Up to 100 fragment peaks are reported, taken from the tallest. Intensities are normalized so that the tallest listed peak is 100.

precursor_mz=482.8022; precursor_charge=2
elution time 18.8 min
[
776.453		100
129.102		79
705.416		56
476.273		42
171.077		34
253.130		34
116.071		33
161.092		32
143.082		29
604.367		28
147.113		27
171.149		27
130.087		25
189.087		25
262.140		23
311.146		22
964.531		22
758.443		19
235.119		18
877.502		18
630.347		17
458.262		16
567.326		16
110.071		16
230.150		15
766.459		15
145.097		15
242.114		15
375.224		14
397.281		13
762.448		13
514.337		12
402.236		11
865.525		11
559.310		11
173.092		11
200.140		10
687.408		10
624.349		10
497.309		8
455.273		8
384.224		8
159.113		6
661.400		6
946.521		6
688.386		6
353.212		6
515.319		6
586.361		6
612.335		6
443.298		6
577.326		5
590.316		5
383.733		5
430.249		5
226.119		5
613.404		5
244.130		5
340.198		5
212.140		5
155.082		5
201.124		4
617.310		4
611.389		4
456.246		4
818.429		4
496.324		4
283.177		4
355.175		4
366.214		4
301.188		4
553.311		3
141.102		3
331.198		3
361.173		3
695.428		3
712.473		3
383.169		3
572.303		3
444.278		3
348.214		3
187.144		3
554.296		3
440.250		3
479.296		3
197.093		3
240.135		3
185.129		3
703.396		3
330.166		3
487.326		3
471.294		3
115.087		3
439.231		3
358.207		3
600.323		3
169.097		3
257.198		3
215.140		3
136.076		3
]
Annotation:
- y(2)+ +PH, 253.13
- y(4)+ +SV, 439.23
- y(5)+ +K, 567.33
- y(6)+ +K, 695.43
- y(6)++, 348.21
- y(7)+ +A, 766.46
- y(7)++, 383.73
- y(8)+ +V, 865.53
- b(6)+, 613.40
- b(7)+ +V, 712.47
- y(2)-H2O+, 235.12
- y(7)-NH3++, 375.22
- a(2)+, 171.15
- imm H, 110.07
Sequence: VVAKKSVPH
Chance of being right: 90%
Alternatives: n/a
Elemental formula: C44H77N13O11
Calculated monoisotopic mass: 963.5866 Da
Share of listed intensity explained: 14%
Bonds covered: 7 of 8
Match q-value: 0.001
Residues the ladder does not order: P8-H9

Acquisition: The origin of the sample is Homo sapiens. These peptides were analyzed without prior protease digestion. The instrument used was Orbitrap Fusion.